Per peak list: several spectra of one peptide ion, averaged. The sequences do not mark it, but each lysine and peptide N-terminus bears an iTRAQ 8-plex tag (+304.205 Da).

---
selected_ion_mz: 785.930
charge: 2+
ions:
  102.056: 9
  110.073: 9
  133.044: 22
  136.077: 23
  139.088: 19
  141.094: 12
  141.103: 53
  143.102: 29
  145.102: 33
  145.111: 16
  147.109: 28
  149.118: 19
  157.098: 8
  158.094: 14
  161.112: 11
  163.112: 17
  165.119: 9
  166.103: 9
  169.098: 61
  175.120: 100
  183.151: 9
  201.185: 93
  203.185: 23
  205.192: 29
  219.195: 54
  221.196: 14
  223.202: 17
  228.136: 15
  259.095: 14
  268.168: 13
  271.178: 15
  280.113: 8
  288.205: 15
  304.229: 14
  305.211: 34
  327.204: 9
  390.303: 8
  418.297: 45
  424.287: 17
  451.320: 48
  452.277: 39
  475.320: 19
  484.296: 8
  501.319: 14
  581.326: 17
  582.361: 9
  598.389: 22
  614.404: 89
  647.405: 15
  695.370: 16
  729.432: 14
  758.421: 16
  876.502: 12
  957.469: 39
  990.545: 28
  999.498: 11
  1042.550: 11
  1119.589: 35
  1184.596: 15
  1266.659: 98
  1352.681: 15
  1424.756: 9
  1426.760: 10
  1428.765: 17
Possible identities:
1. FENFDINVLR | confident
PTMs: only the fixed ones; Chemical formula: C65[13C]7H111N18[15N]O20; Theoretical neutral mass: 1569.8458 Da; Backbone bonds with an ion: 9 of 9; Residues whose order the peaks leave open: none
Fragment ions: y_1 at 175.120 | y_2 at 288.205 | y_4 at 501.319 | y_5 at 614.404 | y_6 at 729.432 | y_7 at 876.502 | y_8 at 990.545 | y_9 at 1119.589 | b_2 at 581.326 | b_3 at 695.370 | b_5 at 957.469 | b_7 at 1184.596 | y_1-NH3 at 158.094 | y_2-NH3 at 271.178 | y_4-NH3 at 484.296 | a_1 at 424.287 | int(INV) at 327.204 | E immonium at 102.056 | whole tag at 305.211

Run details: The sample originates from Escherichia coli. Fragmentation | HCD.